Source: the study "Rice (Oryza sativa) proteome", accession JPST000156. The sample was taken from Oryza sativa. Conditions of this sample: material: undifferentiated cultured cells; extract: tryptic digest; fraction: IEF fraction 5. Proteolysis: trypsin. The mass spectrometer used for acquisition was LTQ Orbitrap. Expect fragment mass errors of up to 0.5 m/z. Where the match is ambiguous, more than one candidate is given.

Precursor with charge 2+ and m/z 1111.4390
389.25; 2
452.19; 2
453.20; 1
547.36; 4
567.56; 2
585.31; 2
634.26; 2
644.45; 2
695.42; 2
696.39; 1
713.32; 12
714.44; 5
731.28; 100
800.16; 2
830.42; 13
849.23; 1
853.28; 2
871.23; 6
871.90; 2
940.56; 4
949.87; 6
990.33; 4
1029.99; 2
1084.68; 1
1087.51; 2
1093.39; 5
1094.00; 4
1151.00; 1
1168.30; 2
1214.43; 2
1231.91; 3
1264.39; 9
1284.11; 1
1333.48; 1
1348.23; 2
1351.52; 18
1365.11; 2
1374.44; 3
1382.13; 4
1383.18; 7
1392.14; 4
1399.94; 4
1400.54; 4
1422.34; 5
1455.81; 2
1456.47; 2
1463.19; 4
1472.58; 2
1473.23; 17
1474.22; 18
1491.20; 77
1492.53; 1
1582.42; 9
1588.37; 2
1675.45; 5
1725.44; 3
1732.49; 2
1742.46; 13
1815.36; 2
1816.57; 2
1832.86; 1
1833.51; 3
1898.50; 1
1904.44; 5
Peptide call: YC[Carbamidomethyl]GVC[Carbamidomethyl]C[Carbamidomethyl]ASC[Carbamidomethyl]NC[Carbamidomethyl]VPSGTAGNK
Probability correct: 99%
Could also be: -
Monoisotopic mass: 2220.8479 Da
Share of listed intensity explained: 81%
Protein: Os03g0760800 protein (Os03g0760800, Q0DNC6)
Protein positions: 52-71
Precursor neutral mass: 2220.863 Da
Order taken from the database: Y1-C2, G3-V4, C9-N10, G18-K20
Ion assignments:
389.25 y4+
547.36 y6+
634.26 y7+
713.32 y8-H2O+
714.44 y8-H2O+ isotope
731.28 y8+
800.16 b6+
830.42 y9+
871.23 b7+
871.90 y16++
949.87 y18++
990.33 y10+
1087.51 y11-NH3+
1264.39 y12+
1351.52 y13+
1374.44 b11-H2O+
1392.14 b11+
1422.34 y14+
1473.23 b12-H2O+
1474.22 b12-NH3+
1491.20 b12+
1582.42 y15+
1588.37 b13+
1675.45 b14+
1725.44 y16-NH3+
1732.49 b15+
1742.46 y16+
1815.36 b16-H2O+
1833.51 b16+
1904.44 b17+